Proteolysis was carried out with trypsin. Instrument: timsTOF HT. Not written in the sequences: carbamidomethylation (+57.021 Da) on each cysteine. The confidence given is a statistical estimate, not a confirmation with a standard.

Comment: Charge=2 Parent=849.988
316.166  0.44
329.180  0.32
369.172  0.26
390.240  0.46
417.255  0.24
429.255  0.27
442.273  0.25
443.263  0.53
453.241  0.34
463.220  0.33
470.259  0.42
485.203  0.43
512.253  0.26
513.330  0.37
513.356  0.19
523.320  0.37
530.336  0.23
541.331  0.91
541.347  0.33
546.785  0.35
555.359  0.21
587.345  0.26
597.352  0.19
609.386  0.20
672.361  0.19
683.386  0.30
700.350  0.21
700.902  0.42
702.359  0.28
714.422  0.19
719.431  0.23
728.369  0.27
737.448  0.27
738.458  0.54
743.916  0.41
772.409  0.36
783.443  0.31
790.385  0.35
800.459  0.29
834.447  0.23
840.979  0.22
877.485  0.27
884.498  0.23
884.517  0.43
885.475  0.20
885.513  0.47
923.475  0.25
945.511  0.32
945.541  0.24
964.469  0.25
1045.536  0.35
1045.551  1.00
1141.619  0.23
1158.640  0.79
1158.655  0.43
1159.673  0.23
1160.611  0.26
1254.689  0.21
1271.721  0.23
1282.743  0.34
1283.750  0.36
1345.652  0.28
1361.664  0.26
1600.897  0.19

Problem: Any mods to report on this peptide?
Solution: No modification to report.

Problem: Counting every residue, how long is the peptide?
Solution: 16 residues in total.

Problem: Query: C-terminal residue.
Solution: Lysine, K.

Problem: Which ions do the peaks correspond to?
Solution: y4 at 417.26, y5 +L at 530.34, y6 +G at 587.35, y10 at 1045.55, y11 +L at 1158.64, y12 +L at 1271.72, y14²⁺ +SQ at 743.92, y15²⁺ +I at 800.46, b5 at 541.33, b8 +LTE at 884.52, b12 at 1282.74, y3-NH3 at 329.18, y11-NH3 at 1141.62, y12-NH3 at 1254.69, b5-H2O at 523.32, b7-H2O at 737.45, b7-NH3 at 738.46, p-H2O²⁺ at 840.98, b12 M+1 at 1283.75

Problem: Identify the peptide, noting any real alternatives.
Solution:
1) VISQLLTELDGLAQAK 99%

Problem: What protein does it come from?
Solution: VCP-like ATPase (NEF87_004010, A0ABY6HW16), residues 589 to 604.

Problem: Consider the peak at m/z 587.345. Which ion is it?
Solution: m/z 587.345: y6, the last 6 residues (GLAQAK), charge 1+.